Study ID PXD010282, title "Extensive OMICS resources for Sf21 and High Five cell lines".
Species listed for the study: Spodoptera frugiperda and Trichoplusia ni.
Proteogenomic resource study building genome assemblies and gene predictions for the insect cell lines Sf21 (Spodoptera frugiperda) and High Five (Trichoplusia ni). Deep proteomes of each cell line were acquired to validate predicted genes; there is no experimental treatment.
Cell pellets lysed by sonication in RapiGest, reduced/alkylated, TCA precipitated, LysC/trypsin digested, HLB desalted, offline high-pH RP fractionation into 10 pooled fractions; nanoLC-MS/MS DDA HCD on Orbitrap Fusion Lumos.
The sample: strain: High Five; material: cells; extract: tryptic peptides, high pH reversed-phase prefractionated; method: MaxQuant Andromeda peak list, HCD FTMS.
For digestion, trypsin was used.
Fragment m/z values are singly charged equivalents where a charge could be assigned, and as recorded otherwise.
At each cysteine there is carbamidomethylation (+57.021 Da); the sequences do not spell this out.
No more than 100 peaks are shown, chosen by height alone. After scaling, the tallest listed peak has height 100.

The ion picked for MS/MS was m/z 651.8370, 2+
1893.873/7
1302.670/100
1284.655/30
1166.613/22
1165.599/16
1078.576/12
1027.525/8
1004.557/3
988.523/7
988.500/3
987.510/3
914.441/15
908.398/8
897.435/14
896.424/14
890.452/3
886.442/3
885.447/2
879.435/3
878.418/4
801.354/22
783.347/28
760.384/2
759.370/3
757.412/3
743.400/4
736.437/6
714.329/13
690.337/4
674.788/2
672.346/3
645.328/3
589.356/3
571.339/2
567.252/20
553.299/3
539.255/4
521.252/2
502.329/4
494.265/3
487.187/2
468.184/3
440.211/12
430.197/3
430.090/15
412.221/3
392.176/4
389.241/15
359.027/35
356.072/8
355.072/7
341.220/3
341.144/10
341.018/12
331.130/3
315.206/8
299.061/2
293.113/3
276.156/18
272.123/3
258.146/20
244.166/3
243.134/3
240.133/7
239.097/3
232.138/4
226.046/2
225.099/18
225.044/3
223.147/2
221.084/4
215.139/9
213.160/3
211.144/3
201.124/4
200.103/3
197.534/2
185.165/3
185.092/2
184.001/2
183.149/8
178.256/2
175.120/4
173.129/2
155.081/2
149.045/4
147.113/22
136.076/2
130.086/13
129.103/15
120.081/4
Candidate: HSENVFSILEK - 99%
Monoisotopic mass: 1301.6616 Da
Precursor error: -1.6 ppm
Share of listed intensity explained: 55%
Bond coverage: 9 of 10
From protein: Breast cancer type 1 susceptibility protein-like isoform X1 (LOC113497643, A0A7E5VXI2)
Protein positions: 767-777
Species: Trichoplusia ni
Measured neutral mass: 1301.659 Da
Order not shown by the fragments: E3-N4
Explained peaks: 120.081 -> imm F, 129.103 -> y(1)-H2O, 130.086 -> y(1)-NH3, 147.113 -> y(1), 225.099 -> b(2), 258.146 -> y(2)-H2O, 276.156 -> y(2), 389.241 -> y(3), 392.176 -> b(7)-H2O 2+, 430.197 -> int. SENV, 468.184 -> b(4), 502.329 -> y(4), 539.255 -> a(5), 567.252 -> b(5), 571.339 -> y(5)-H2O, 589.356 -> y(5), 714.329 -> b(6), 736.437 -> y(6), 783.347 -> b(7)-H2O, 801.354 -> b(7), 886.442 -> a(8), 896.424 -> b(8)-H2O, 897.435 -> b(8)-H2O M+1, 914.441 -> b(8), 1027.525 -> b(9), 1078.576 -> y(9), 1165.599 -> y(10), 1302.670 -> prec